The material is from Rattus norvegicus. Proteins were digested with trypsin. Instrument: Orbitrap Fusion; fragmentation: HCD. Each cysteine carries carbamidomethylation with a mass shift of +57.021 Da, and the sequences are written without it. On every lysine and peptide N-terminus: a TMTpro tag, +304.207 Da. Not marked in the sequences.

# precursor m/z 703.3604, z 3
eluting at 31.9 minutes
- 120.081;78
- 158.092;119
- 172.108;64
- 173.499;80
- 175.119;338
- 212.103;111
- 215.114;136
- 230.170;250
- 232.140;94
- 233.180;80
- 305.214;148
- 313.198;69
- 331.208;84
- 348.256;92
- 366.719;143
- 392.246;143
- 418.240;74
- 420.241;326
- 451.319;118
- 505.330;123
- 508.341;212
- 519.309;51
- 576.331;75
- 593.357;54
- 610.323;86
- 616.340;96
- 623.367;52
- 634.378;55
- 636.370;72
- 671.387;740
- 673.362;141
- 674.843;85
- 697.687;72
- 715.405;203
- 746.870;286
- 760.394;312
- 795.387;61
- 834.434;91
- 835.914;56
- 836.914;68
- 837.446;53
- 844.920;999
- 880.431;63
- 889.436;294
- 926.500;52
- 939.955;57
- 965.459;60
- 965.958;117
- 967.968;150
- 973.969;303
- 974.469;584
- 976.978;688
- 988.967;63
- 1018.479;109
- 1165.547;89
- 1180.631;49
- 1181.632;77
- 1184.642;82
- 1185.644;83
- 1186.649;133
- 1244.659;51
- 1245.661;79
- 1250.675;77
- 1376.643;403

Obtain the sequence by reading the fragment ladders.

The neutral mass of the precursor (m/z 703.3604, 3+) is 2107.059 Da.

Beginning at water plus a proton (19.018), read the y ions from the C-terminus:
y1 175.119: +156.101 = R
y2 232.140: +57.021 = G
y3 331.208: +99.068 = V
y4 418.240: +87.032 = S
y6 616.340: +198.100 = possibly P + T
y7 673.362: +57.022 = G
y8 760.394: +87.032 = S
y9 889.436: +129.042 = E
y10 1018.479: +129.043 = E
y11 1165.547: +147.068 = F
y13 1376.643: +211.096 = possibly N + P
End of the y ladder to MH+: 731.42 = residues left unassigned

b series, read from the N-terminus, starting from a proton (1.007):
b1 420.241: +419.234 = D with the terminal +304.21
b2 519.309: +99.068 = V
b3 576.331: +57.022 = G

Across the two ladders, b 576.331 to the complement of y 1376.643: 156.10 = R

What the steps support is DVGR<gap 211.096>FEESG<gap 198.100>SVGR; they leave the rest open.

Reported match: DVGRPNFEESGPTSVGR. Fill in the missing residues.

211.096 = PN (calculated 211.096)
198.100 = PT (calculated 198.100)
Peptide mass: 2107.062 Da (calculated).

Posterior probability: 99%
Identified fragments: 120.081: immonium F | 158.092: y1-NH3 | 175.119: y1 | 212.103: internal PN | 215.114: y2-NH3 | 232.140: y2 | 305.214: tag ion | 313.198: y3-H2O | 331.208: y3 | 366.719: b4(2+) | 392.246: a1 | 418.240: y4 | 420.241: b1 | 519.309: b2 | 576.331: b3 | 610.323: b8(2+) | 616.340: y6 | 673.362: y7 | 674.843: b9(2+) | 697.687: parent-NH3(3+) | 715.405: b4-NH3 | 746.870: b11(2+) | 760.394: y8 | 835.914: y16-H2O(2+) | 836.914: b13-H2O(2+) | 844.920: y16(2+) | 880.431: b14-H2O(2+) | 889.436: y9 | 926.500: b6-NH3 | 1018.479: y10 | 1165.547: y11 | 1376.643: y13